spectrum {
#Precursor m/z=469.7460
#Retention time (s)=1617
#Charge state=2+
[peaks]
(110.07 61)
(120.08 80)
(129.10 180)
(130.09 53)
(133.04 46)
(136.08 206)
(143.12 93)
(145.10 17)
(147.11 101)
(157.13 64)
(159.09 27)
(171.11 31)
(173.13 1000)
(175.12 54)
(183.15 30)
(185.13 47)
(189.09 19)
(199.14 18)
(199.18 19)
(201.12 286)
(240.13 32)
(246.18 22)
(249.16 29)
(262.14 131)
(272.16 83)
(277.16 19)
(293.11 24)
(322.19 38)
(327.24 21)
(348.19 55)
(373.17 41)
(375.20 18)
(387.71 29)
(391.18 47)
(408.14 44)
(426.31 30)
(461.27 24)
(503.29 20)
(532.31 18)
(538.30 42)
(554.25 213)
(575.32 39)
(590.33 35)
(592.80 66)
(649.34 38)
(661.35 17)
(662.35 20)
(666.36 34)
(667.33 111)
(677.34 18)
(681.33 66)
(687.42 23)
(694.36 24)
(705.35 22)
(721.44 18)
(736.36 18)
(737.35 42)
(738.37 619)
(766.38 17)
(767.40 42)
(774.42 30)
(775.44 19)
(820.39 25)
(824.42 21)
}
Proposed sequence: SLAIYEDK
Assignment confidence: firm
Modifications: none
Elemental formula: C42H67N9O15
Theoretical neutral mass: 937.4757 Da
Bonds covered: 6 of 7
Neutral mass: 937.477 Da
Specificity: one end was not made by the enzyme
Order taken from the database: S1-L2
Peak identities:
* 147.11 = y1
* 262.14 = y2
* 391.18 = y3
* 554.25 = y4
* 667.33 = y5
* 738.37 = y6
* 201.12 = b2
* 272.16 = b3
* 129.10 = y1-H2O
* 130.09 = y1-NH3
* 373.17 = y3-H2O
* 173.13 = a2
* 157.13 = internal-LA-CO
* 185.13 = internal-LA
* 249.16 = internal-IY-CO
* 277.16 = internal-IY
* 293.11 = internal-YE
* 348.19 = internal-AIY
* 408.14 = internal-YED
* 136.08 = imm. Y

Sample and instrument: Species: Mus musculus. Recorded for this sample: material: primary myoblasts; genotype: floxed control (Tnf flox); time: 2 days differentiation; extract: cytoplasmic protein fraction. Digestion of the proteins employed trypsin. Data were collected with HCD fragmentation on Orbitrap Exploris 480.